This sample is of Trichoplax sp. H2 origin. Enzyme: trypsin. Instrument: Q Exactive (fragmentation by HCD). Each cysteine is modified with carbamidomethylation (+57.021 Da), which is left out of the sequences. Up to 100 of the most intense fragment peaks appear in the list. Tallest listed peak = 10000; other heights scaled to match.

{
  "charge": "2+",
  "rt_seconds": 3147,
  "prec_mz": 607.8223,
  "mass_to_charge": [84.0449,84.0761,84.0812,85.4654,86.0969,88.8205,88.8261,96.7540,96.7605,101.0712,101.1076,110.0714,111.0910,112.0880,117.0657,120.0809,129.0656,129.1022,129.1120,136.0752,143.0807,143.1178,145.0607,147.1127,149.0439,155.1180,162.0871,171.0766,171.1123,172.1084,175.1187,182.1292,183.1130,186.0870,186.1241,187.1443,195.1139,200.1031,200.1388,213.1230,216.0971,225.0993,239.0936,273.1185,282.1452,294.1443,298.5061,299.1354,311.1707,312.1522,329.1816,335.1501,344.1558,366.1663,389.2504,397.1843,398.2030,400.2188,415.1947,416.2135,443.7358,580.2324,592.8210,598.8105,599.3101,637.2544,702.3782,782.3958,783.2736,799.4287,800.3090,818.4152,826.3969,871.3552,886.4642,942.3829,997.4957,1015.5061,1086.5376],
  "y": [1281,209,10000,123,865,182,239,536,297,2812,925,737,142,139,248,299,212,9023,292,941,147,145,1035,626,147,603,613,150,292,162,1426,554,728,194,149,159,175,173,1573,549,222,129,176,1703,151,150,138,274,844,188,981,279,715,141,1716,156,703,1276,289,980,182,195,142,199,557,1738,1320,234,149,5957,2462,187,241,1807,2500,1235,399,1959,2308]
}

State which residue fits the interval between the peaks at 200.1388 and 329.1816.
The residue matching the gap of 129.0428 is glutamate (E), residue mass 129.0426.

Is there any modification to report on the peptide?
No, there is none to report.

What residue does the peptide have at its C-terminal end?
It is arginine (R).

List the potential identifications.
KAESPPTDLTR
Match probability: 99%
Close rivals: none in contention

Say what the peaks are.
ion	m/z
imm E-H2O	84.04
imm K-NH3	84.08
imm L/I	86.10
a1+	101.11
imm R-NH3	112.09
imm R	129.11
y1+	175.12
b2-H2O+	182.13
b2-NH3+	183.11
b2+	200.14
int. SPP	282.15
b3-H2O+	311.17
b3-NH3+	312.15
b3+	329.18
y3+	389.25
b4-H2O+	398.20
y7++	400.22
b4+	416.21
y8++	443.74
prec-H2O++	598.81
prec-NH3++	599.31
y6+	702.38
y7-NH3+	782.40
y7+	799.43
b8+	826.40
y8+	886.46
y9-H2O+	997.50
y9+	1015.51
y10+	1086.54
Looks chimeric with: SGQAAYGNMCR (2+), giving b2+ 145.06, b3+ 273.12, y2+ 335.15, b4+ 344.16, b5+ 415.19, y4+ 580.23, y5+ 637.25, y7+ 871.36